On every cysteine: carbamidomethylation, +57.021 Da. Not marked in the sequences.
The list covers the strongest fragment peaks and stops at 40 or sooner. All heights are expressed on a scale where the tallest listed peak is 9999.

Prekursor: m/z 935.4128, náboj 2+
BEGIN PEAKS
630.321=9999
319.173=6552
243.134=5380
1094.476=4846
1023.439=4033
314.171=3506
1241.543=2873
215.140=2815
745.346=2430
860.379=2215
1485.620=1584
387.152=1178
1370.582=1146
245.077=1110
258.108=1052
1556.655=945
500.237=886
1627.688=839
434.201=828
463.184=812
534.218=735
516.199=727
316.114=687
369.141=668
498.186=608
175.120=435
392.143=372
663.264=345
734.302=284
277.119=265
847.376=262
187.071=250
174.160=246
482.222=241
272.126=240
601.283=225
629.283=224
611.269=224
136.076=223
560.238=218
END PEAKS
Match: IEAADEFAYDDPVDGSR
Confidence: 99%
Modified residues: none | Calculated mass: 1868.8065 Da | Precursor mass error: +2.5 ppm | Cleavages seen: 13 of 16 | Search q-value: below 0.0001 | From protein: phosphoglucomutase (alpha-D-glucose-1,6-bisphosphate-dependent) (Pden_4423, A1BAE3) | Protein's organism: Paracoccus denitrificans | Observed mass: 1868.811 Da | Order not shown by the fragments: I1-E2, P12-V13, G15-S16
What each peak is: 175.120: y1 | 319.173: y3 | 434.201: y4 | 630.321: y6 | 745.346: y7 | 860.379: y8 | 1023.439: y9 | 1094.476: y10 | 1241.543: y11 | 1370.582: y12 | 1485.620: y13 | 1556.655: y14 | 1627.688: y15 | 243.134: b2 | 314.171: b3 | 500.237: b5 | 629.283: b6 | 847.376: b8 | 734.302: y13-H2O++ | 482.222: b5-H2O | 611.269: b6-H2O | 215.140: a2 | 601.283: a6 | 187.071: int. AD | 245.077: int. DE | 258.108: int. AAD | 272.126: int. EAA | 277.119: int. EF | 316.114: int. ADE | 387.152: int. EAAD | 392.143: int. DEF | 463.184: int. ADEF | 136.076: imm. Y

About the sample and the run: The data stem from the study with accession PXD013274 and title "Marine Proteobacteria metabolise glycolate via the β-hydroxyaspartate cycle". Sample from Paracoccus denitrificans PD1222. Conditions of this sample: strain: PD1222; material: cells; time: mid-exponential phase; extract: SDS lysate, tryptic peptides (SP3). Proteins were cut into peptides with trypsin. The instrument in this experiment was Q Exactive.